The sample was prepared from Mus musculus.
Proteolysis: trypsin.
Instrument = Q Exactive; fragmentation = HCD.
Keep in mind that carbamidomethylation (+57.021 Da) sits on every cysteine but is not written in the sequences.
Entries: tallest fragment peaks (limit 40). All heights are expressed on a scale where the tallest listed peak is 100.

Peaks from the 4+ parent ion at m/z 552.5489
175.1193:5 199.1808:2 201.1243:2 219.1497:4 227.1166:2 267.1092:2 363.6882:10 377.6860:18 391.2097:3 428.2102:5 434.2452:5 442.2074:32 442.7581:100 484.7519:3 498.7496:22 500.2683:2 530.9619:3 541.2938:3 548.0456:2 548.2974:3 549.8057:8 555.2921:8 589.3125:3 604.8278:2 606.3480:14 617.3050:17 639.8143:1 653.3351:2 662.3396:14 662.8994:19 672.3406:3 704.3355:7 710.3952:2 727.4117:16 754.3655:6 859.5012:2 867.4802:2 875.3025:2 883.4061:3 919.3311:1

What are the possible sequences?
  SRFPEHELIVDPQRQTVR (0.99)

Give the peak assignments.
442.76  y_7^2+
442.21  b_7^2+
498.75  b_8^2+
377.69  b_6^2+
617.31  b_5
727.41  y_12^2+
662.34  b_11^2+
606.35  y_10^2+
555.29  b_9^2+
549.81  y_9^2+
754.37  b_6
434.25  y_7-NH3^2+
175.12  y_1
589.31  a_5
541.29  y_9-NH3^2+
391.21  b_3
548.30  parent-NH3^4+
883.41  b_7
530.96  y_13^3+
500.27  y_8^2+
604.83  b_10^2+
267.11  EH internal
227.12  b_2-NH3
201.12  TV internal
548.05  parent-H2O^4+
867.48  y_7-NH3
653.34  b_11-H2O^2+
710.40  PQRQTV internal